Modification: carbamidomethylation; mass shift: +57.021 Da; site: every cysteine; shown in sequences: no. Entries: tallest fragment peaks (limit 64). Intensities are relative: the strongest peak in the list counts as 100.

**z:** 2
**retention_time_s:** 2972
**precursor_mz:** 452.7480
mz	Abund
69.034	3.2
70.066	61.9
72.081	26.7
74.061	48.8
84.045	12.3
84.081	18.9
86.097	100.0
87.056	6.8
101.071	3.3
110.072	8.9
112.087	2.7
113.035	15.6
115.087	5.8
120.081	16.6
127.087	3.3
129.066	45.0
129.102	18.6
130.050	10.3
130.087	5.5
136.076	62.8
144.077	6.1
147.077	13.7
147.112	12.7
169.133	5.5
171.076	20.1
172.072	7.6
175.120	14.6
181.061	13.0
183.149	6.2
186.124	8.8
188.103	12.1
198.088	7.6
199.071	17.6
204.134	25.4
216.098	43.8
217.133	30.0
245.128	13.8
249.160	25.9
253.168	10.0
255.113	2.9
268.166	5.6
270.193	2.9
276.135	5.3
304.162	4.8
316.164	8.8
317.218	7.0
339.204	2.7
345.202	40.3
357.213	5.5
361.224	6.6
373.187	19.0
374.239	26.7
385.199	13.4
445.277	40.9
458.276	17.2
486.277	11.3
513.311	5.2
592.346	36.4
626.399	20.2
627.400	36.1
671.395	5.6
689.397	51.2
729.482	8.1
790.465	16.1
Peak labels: 147.112: y1 +K, 204.134: y2 +G, 317.218: y3 +L, 374.239: y4 +G, 445.277: y5 +A, 592.346: y6 +F, 689.397: y7 +P, 345.202: y7(2+), 216.098: b2 +TN, 129.102: y1-18, 130.087: y1-17, 186.124: y2-18, 357.213: y4-17, 198.088: b2-18, 199.071: b2-17, 74.061: a1, 188.103: a2, 101.071: AG-28 internal, 129.066: AG internal, 217.133: PF-28 internal, 245.128: PF internal, 276.135: FAG internal, 316.164: PFA internal, 373.187: PFAG internal, 70.066: Imm-P, 84.081: Imm-K-17, 86.097: Imm-L/I, 87.056: Imm-N, 120.081: Imm-F
Suggested sequence: TNPFAGLGK
Match confidence: 0.99
PTMs: none
Formula: C41H65N11O12
Calculated mass: 903.4814 Da
Intensity explained: 63%
Backbone bonds with an ion: 7 of 8
Protein match: Calpain catalytic domain-containing protein (DPMN_099114, A0A9D4LEW5)
Position in protein: 93-101
Measured neutral mass: 903.481 Da
Order not shown by the fragments: T1-N2

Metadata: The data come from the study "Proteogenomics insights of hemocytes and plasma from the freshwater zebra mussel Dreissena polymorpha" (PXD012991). This one is from Dreissena polymorpha. Digestion was done with trypsin. Spectrometer: Q Exactive.